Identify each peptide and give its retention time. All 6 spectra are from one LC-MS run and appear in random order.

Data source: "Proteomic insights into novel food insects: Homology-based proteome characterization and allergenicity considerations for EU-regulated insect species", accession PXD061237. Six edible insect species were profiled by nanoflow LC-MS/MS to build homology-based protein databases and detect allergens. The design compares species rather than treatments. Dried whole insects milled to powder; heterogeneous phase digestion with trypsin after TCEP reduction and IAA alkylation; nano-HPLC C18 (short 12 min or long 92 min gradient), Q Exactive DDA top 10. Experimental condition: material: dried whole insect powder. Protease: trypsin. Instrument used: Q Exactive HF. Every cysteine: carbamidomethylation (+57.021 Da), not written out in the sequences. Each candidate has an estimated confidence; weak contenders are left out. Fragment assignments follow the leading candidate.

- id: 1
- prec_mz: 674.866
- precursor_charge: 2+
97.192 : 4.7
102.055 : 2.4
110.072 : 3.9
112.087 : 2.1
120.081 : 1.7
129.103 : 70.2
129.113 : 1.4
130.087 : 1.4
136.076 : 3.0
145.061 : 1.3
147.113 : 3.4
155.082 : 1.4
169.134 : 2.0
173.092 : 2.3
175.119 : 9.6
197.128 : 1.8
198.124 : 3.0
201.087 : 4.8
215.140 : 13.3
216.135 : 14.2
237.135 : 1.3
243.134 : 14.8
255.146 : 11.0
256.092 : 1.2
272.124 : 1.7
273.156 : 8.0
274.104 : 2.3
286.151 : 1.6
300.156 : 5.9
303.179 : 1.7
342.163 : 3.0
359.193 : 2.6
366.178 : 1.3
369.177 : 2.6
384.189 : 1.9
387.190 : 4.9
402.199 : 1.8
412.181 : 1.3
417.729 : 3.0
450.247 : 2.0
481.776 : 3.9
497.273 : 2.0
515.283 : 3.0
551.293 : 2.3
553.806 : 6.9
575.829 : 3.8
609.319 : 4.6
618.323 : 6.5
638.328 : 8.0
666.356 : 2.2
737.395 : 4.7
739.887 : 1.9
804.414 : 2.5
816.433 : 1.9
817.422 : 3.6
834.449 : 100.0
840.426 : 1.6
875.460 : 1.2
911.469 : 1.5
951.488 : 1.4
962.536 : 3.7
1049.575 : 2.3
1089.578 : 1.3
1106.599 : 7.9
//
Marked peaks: immonium E = 102.055, immonium R-NH3 = 112.087, immonium F = 120.081, immonium R = 129.113, int. GS = 145.061, int. PV-CO = 169.134, y1 = 175.119, int. PV = 197.128, int. SK-H2O = 198.124, a2 = 215.140, int. SK = 216.135, b2 = 243.134, int. GSK-H2O = 255.146, int. EGS-H2O = 256.092, int. GSK = 273.156, int. EGS = 274.104, y2-NH3 = 286.151, b3 = 300.156, y2 = 303.179, a4 = 359.193, b4-H2O = 369.177, b4 = 387.190, int. EGSK = 402.199, y7++ = 417.729, y3 = 450.247, y8++ = 481.776, b5-H2O = 497.273, b5 = 515.283, y4 = 551.293, y10++ = 553.806, y11-H2O++ = 609.319, y11++ = 618.323, y5 = 638.328, precursor-NH3++ = 666.356, y6 = 737.395, y7-H2O = 816.433, y7-NH3 = 817.422, y7 = 834.449, y8 = 962.536, y9 = 1049.575, y10-NH3 = 1089.578, y10 = 1106.599
Best match: LEGSKPVSTFQR (99%)
Retention time: 18.3 min

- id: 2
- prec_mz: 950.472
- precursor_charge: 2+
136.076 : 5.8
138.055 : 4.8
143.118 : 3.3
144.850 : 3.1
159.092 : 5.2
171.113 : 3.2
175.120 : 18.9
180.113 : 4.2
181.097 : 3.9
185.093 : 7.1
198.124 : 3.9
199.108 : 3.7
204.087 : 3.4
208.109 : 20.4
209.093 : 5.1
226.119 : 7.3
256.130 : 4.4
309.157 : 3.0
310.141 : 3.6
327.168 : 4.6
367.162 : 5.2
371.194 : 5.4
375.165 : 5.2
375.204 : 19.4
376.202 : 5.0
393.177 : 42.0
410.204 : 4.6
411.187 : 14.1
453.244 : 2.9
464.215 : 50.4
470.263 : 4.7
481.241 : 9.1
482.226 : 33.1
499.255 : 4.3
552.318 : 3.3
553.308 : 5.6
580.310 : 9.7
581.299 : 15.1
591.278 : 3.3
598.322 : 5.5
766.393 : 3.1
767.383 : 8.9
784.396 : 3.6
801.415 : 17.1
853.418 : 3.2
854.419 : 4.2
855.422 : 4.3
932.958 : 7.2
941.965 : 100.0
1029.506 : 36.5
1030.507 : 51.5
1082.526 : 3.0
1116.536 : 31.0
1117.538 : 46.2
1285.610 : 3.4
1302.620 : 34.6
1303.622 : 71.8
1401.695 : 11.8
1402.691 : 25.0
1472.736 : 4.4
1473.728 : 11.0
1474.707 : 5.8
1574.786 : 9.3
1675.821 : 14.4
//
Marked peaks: int. AV-CO = 143.118, immonium W = 159.092, int. AV = 171.113, y1 = 175.120, int. PT-H2O = 181.097, int. SP = 185.093, a2 = 198.124, int. PT = 199.108, b2-H2O = 208.109, b2-NH3 = 209.093, b2 = 226.119, b3-H2O = 309.157, b3-NH3 = 310.141, b3 = 327.168, int. PTTA = 371.194, y3 = 375.204, b4-H2O = 410.204, b4-NH3 = 411.187, int. PTTAV = 470.263, b5-H2O = 481.241, b5-NH3 = 482.226, b5 = 499.255, b6-H2O = 580.310, b6-NH3 = 581.299, y5 = 591.278, b6 = 598.322, b7-H2O = 766.393, b7-NH3 = 767.383, b7 = 784.396, y7 = 801.415, b8-H2O = 853.418, b8-NH3 = 854.419, b8-NH3 13C = 855.422, precursor-NH3++ = 941.965, y9 = 1029.506, y10 = 1116.536, y11-NH3 = 1285.610, y11 = 1302.620, y12 = 1401.695, y13 = 1472.736
Best match: QPTTAVWSPMPLTN(+0.98)AER (98%)
Retention time: 41.7 min

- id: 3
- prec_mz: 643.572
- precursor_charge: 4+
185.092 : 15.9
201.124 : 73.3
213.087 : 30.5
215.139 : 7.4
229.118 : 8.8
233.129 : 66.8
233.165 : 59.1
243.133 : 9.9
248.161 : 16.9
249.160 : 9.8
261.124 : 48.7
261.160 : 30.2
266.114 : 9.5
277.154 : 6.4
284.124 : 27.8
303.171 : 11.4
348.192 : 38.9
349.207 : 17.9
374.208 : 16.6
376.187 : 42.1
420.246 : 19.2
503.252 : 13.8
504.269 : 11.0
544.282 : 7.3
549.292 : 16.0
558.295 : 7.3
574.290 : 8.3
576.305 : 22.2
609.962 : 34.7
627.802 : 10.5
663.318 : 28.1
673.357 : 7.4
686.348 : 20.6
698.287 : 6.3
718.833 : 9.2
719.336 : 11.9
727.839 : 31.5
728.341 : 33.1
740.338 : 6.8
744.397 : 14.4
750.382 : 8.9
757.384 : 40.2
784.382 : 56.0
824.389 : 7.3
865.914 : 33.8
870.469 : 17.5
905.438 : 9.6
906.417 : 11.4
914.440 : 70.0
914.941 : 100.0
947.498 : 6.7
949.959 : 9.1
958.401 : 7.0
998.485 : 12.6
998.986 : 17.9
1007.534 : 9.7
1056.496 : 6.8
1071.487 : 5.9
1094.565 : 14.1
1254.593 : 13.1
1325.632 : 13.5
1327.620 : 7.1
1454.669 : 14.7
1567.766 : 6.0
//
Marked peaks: int. DP-CO = 185.092, b2 = 201.124, int. DP = 213.087, int. LE-CO = 215.139, int. LD = 229.118, int. PY-CO = 233.129, int. LF-CO = 233.165, int. LE = 243.133, y2 = 248.161, int. YL-CO = 249.160, int. PY = 261.124, int. LF = 261.160, int. YL = 277.154, int. DPA = 284.124, b3 = 348.192, y3 = 349.207, int. PYL = 374.208, int. FLD = 376.187, y4 = 420.246, int. PYLE = 503.252, y9++ = 504.269, y5 = 549.292, b5-H2O = 558.295, int. PYLEA = 574.290, b5 = 576.305, y16+++ = 609.962, y11++ = 627.802, y12++ = 663.318, b6 = 673.357, y6 = 686.348, y13-H2O++ = 718.833, y13-H2O++ 13C = 719.336, y13++ = 727.839, y13++ 13C = 728.341, b7 = 744.397, y7 = 757.384, y14++ = 784.382, y15++ = 865.914, y8 = 870.469, y16-H2O++ = 905.438, y16++ = 914.440, y16++ 13C = 914.941, y17++ = 949.959, y18++ = 998.485, y18++ 13C = 998.986, y9 = 1007.534, y10 = 1094.565, y11 = 1254.593, y12 = 1325.632, y13 = 1454.669, y14 = 1567.766
Best match: SLFLDPAPYLEACSHIAHEATTK (99%)
Retention time: 43.7 min

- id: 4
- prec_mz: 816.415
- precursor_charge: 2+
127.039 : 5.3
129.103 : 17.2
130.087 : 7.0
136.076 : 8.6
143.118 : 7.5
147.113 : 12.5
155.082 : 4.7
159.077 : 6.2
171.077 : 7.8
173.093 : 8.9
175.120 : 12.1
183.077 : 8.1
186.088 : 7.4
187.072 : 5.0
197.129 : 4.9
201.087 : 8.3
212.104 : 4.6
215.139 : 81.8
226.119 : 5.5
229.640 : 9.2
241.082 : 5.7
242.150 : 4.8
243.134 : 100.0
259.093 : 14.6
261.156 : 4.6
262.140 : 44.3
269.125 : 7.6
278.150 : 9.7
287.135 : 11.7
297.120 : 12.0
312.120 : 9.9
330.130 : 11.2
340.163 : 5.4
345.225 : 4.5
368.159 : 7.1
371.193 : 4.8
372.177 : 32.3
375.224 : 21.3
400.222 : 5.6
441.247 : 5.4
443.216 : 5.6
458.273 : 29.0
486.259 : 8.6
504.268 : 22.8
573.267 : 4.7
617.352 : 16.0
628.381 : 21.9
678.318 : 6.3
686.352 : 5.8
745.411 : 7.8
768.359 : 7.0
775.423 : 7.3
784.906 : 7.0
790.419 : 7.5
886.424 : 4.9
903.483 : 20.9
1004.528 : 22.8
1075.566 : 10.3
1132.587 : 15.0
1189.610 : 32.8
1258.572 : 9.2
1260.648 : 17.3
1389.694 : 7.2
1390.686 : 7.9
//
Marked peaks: y1-H2O = 129.103, y1-NH3 = 130.087, y1 = 147.113, int. AT-H2O = 155.082, int. SA = 159.077, int. AT = 173.093, int. EA-H2O = 183.077, int. AGG = 186.088, int. EA = 201.087, a2 = 215.139, int. EE-H2O = 241.082, int. QI = 242.150, b2 = 243.134, int. EE = 259.093, y2 = 262.140, int. SAQ-H2O = 269.125, int. SAQ = 287.135, int. EEA-H2O = 312.120, int. EEA = 330.130, int. QIE = 371.193, b3 = 372.177, y3 = 375.224, int. SAQI = 400.222, b4 = 443.216, y4-H2O = 486.259, y4 = 504.268, y5 = 617.352, y6 = 745.411, y8 = 903.483, y9 = 1004.528, y10 = 1075.566, y11 = 1132.587, y12 = 1189.610, y13 = 1260.648, y14 = 1389.694, y14 13C = 1390.686
Best match: LEEAGGATSAQIELN(+0.98)K (98%)
Retention time: 28.3 min

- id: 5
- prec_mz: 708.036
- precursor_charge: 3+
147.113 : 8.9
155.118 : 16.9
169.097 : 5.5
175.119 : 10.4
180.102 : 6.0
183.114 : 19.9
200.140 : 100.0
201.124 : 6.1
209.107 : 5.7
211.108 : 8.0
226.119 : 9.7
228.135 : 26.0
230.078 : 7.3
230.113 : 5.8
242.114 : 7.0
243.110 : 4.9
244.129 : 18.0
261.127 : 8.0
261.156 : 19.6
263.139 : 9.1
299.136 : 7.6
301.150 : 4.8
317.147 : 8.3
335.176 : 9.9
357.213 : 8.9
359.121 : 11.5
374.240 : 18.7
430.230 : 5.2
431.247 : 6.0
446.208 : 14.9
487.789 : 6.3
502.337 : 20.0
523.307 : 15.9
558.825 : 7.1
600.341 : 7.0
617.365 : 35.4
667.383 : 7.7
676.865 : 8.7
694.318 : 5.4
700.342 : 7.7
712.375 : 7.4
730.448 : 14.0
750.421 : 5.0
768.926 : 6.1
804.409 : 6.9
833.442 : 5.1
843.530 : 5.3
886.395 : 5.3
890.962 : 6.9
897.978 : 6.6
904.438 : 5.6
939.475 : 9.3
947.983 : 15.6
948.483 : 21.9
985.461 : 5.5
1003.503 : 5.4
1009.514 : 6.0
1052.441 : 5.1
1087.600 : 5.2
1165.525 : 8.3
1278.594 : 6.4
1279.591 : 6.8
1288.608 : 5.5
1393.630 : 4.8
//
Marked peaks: y1 = 147.113, a2 = 200.140, b2-NH3 = 211.108, b2 = 228.135, int. ND = 230.078, y2-NH3 = 244.129, y2 = 261.156, y3-NH3 = 357.213, int. NDE = 359.121, y3 = 374.240, y4 = 502.337, y5-NH3 = 600.341, y5 = 617.365, y11++ = 676.865, y12++ = 712.375, y6 = 730.448, y13++ = 768.926, y14++ = 833.442, y7 = 843.530, y15++ = 890.962, y16-NH3++ = 939.475, y16++ = 947.983, y16++ 13C = 948.483, y9 = 1087.600
Best match: NLNDEIAHQDELIN(+0.98)KLNK (98%)
Retention time: 29.6 min

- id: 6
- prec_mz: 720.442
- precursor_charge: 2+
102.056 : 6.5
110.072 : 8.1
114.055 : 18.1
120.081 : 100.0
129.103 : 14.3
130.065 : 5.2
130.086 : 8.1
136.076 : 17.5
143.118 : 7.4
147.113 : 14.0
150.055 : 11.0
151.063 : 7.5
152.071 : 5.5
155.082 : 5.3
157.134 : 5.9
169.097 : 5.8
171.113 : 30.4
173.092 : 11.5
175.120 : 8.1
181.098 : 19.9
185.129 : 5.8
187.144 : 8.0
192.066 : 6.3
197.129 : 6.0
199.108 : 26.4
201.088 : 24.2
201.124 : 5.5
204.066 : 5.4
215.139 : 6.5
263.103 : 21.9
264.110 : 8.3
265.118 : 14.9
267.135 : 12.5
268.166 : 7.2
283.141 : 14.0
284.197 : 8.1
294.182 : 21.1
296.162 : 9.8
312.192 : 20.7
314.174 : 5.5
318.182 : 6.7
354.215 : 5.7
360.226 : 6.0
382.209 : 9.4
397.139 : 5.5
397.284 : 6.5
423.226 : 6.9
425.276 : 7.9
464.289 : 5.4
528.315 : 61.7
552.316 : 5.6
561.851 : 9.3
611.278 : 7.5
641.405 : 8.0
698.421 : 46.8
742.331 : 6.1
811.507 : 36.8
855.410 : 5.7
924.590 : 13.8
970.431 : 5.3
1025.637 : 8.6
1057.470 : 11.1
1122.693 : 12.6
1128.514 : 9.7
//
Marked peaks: immonium F = 120.081, y1-H2O = 129.103, y1-NH3 = 130.086, a2 = 143.118, y1 = 147.113, int. PA = 169.097, b2 = 171.113, int. PT-H2O = 181.098, int. TI-CO = 187.144, int. TI-H2O = 197.129, int. PT = 199.108, int. TI = 215.139, int. GLP = 268.166, int. PAN = 283.141, int. ILG = 284.197, int. PTI-H2O = 294.182, int. PTI = 312.192, b3 = 318.182, y3 = 360.226, int. PANV = 382.209, int. ILGL = 397.284, int. PTIL = 425.276, y5 = 528.315, y11++ = 561.851, y6 = 641.405, y7 = 698.421, y8 = 811.507, y9 = 924.590, y10 = 1025.637, y11 = 1122.693
Best match: IGFPTILGLPANVK (99%)
Retention time: 50.7 min